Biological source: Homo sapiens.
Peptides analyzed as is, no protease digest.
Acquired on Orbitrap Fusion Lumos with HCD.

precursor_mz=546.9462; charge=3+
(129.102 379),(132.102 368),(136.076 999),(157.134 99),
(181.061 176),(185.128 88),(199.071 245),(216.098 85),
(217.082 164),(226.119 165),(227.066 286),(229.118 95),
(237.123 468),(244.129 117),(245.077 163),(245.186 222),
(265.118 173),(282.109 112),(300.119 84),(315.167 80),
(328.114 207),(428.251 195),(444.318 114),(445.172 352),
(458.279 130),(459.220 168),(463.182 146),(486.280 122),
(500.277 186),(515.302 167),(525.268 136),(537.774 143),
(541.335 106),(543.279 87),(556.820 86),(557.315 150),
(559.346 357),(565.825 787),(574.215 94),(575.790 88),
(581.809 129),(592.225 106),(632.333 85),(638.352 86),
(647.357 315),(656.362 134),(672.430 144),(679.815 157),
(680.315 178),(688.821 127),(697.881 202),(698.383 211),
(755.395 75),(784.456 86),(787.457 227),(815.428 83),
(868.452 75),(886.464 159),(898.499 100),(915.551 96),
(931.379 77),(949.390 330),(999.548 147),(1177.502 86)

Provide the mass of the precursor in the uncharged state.
Take the m/z, subtract 1.00728, multiply what remains by 3, and you get 1637.817 Da.

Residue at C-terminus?
L/I = leucine or isoleucine.

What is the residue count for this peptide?
Peptide length = 14 residues.

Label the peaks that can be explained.
132.102 is y(1); 245.186 is y(2); 444.318 is y(4); 559.346 is y(5); 672.430 is y(6); 787.457 is y(7); 915.551 is y(8); 458.279 is y(8)++; 515.302 is y(9)++; 565.825 is y(10)++; 647.357 is y(11)++; 697.881 is y(12)++; 755.395 is y(13)++; 245.077 is b(2); 541.335 is y(5)-H2O; 556.820 is y(10)-H2O++; 557.315 is y(10)-NH3++; 638.352 is y(11)-H2O++; 227.066 is b(2)-H2O; 328.114 is b(3)-H2O; 592.225 is b(5)-H2O; 949.390 is b(8)-H2O; 1177.502 is b(10)-H2O; 688.821 is b(12)-H2O++; 217.082 is a(2); 157.134 is int AL-CO; 185.128 is int AL; 216.098 is int TN; 229.118 is int DL; 237.123 is int TY-CO; 244.129 is int KD; 265.118 is int TY; 315.167 is int DKA; 428.251 is int LDKA; 459.220 is int TNKD; 136.076 is imm. Y; 698.383 is y(12)++ M+1

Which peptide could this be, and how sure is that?
  EDTYTNKDLDKALL, 0.99

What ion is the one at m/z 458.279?
That's y(8)++ at m/z 458.279, in other words the last 8 residues (KDLDKALL), charge 2+.